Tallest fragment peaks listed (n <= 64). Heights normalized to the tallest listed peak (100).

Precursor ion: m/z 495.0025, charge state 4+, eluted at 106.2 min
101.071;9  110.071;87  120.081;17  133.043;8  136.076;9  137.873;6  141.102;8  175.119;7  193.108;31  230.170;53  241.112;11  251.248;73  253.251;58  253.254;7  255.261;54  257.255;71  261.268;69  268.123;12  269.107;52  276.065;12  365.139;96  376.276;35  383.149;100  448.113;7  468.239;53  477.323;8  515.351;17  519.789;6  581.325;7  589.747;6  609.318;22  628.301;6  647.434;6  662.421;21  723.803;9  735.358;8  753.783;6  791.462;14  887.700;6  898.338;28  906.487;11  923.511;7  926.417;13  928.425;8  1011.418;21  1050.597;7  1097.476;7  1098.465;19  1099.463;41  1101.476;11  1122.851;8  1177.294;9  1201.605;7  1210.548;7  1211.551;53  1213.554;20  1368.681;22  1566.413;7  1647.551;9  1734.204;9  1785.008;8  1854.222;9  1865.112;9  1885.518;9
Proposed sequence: HMNLILGDC(+57.02)DEFRK(+229.16) (strong)
Molecular formula: C82[13C]4H138N23[15N]O25S2
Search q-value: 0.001
Organism: Mytilus galloprovincialis
Observed mass: 1975.981 Da
Order taken from the database: H1-M2, G7-C9, D10-R13
Peak identities: y1 +K(+229.16) 376.276 | y5 923.511 | y8++ +GDC(+57.02) 628.301 | y9 +L 1368.681 | b2 +HM 269.107 | b3 +N 383.149 | b5 +LI 609.318 | y2-NH3 515.351 | y3-NH3 662.421 | y4-NH3 791.462 | y5-NH3 906.487 | b3-H2O 365.139 | a2 241.112 | a5 581.325 | internal GDC(+57.02)D 448.113 | immonium H 110.071 | immonium F 120.081 | immonium C(cam) 133.043 | tag ion 230.170

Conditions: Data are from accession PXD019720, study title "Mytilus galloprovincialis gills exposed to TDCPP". The sample material stems from Mytilus galloprovincialis. Sample details: run type: fraction series; material: gills; mixed conditions: control, solvent control (acetone) and TDCPP 10 µg/L at 7 and 28 days; extract: high pH reversed-phase peptide fraction; fraction: fraction 4. Enzyme used for proteolysis: trypsin. Acquisition instrument: LTQ Orbitrap Elite.